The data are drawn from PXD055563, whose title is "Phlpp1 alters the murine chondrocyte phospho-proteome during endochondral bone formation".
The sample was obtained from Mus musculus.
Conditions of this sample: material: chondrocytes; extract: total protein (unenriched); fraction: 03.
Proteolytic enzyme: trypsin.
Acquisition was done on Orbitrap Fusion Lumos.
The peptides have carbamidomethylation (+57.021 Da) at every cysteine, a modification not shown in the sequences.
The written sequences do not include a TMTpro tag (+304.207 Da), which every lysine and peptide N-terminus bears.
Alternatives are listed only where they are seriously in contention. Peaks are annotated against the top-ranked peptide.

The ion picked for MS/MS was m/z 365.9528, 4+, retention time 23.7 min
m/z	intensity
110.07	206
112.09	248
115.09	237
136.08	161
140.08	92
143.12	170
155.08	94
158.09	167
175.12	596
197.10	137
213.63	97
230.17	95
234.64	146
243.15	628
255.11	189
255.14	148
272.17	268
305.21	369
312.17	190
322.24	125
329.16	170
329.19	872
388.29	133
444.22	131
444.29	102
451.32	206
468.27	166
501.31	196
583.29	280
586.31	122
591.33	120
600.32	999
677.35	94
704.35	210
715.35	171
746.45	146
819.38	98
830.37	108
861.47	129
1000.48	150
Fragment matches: 175.12 -> y1 +R, 272.17 -> y2 +P, 329.19 -> y3 +G, 243.15 -> y4²⁺ +R, 600.32 -> y5 +D, 715.35 -> y6 +D, 830.37 -> y7 +D, 1000.48 -> y9 +GL, 746.45 -> b4, 861.47 -> b5 +D, 158.09 -> y1-NH3, 255.14 -> y2-NH3, 312.17 -> y3-NH3, 468.27 -> y4-NH3, 234.64 -> y4-NH3²⁺, 583.29 -> y5-NH3, 501.31 -> b2-NH3, 586.31 -> b8-H2O²⁺, 155.08 -> internal GP, 329.16 -> internal DRG, 112.09 -> immonium R-NH3, 305.21 -> intact tag
ID: RGLDDDRGPR
ID confidence: confident
Molecular formula: C53[13C]7H102N20[15N]2O20
Theoretical neutral mass: 1459.7816 Da
Explained intensity: 71%
Cleavages seen: 8 of 9
From protein: Eukaryotic translation initiation factor 3 subunit A (Eif3a, P23116)
Residues: 960-969
Species: Mus musculus
Observed mass: 1459.782 Da